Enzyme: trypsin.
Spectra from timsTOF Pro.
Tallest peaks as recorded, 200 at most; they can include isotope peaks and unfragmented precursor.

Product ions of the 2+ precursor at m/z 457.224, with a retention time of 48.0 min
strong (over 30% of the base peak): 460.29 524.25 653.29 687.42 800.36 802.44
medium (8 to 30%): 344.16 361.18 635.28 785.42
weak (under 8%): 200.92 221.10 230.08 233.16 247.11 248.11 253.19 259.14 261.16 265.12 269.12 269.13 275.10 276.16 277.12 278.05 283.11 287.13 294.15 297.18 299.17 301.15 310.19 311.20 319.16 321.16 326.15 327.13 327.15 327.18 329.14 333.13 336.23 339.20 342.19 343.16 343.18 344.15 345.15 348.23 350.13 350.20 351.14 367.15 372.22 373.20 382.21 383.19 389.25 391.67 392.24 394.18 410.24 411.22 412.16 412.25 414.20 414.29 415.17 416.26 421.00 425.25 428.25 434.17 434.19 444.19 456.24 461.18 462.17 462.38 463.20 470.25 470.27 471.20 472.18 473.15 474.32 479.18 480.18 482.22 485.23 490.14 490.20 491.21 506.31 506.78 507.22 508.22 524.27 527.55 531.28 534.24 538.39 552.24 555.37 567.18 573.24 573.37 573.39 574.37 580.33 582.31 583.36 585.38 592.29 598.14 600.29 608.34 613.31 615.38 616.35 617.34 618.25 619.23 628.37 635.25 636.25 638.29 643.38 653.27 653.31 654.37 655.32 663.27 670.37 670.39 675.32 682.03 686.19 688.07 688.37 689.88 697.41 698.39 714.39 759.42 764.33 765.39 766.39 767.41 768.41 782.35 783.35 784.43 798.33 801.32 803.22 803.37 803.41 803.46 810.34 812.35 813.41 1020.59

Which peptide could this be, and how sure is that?
LFEYGER, probability 98%

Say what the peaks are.
233.16 a2 | 261.16 b2 | 277.12 int. FE | 287.13 y2-17 | 327.15 y5(2+) | 344.16 y3-17 | 350.13 int. EYG | 351.14 int. EYG M+1 | 361.18 y3 | 391.67 y6-18(2+) | 507.22 y4-17 | 524.25 y4 | 635.28 y5-18 | 636.25 y5-17 | 653.29 y5 | 782.35 y6-18 | 800.36 y6

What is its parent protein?
Dolichyl-diphosphooligosaccharide--protein glycosyltransferase subunit wbp1 (wbp1, O59866), residues 61 to 67.

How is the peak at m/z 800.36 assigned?
That peak, m/z 800.36, is y6: the last 6 residues (FEYGER), charge 1+.

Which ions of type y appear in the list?
y3, y4, y5 and y6.

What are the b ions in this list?
b2.